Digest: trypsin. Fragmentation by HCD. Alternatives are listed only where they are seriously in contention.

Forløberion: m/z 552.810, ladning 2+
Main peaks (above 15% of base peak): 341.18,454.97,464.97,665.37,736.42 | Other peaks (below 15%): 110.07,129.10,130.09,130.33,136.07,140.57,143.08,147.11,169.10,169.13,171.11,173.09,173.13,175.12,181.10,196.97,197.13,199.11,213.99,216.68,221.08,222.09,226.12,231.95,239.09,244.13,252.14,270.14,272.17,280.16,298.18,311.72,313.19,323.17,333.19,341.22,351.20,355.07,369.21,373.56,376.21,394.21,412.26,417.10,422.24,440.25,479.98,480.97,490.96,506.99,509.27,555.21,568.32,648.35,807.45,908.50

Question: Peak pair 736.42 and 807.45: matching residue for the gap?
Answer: The spacing of 71.03 matches alanine (A), whose residue mass is 71.04.

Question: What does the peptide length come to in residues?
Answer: It contains 11 residues.

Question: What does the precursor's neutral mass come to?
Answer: The neutral mass is 1103.605 Da, from (m/z − 1.00728) × 2.

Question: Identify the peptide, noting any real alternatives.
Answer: VPTAAPPAQPR (99%)

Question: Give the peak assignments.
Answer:
665.37 y6
341.18 internal PTAA
736.42 y7
908.50 y9
807.45 y8
568.32 y5
270.14 internal PTA
272.17 y2
169.13 a2
181.10 internal PT-H2O
252.14 internal PTA-H2O
197.13 b2
199.11 internal PT
412.26 a5
226.12 internal QP
341.22 a4
394.21 internal PPAQ
648.35 y6-NH3
369.21 b4
440.25 b5
175.12 y1
351.20 b4-H2O
171.11 internal PT-CO
173.09 internal TA
280.16 b3-H2O
298.18 b3
422.24 b5-H2O
333.19 y6++
244.13 internal TAA
169.10 internal AP
143.08 internal AA

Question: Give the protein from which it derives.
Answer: Alpha-1,3-mannosyl-glycoprotein 2-beta-N-acetylglucosaminyltransferase (MGAT1, P26572), residues 86 to 96.

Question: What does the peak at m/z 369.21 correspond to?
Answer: What appears at m/z 369.21 is b4, namely the first 4 residues (VPTA), charge 1+.

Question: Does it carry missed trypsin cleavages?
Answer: Zero.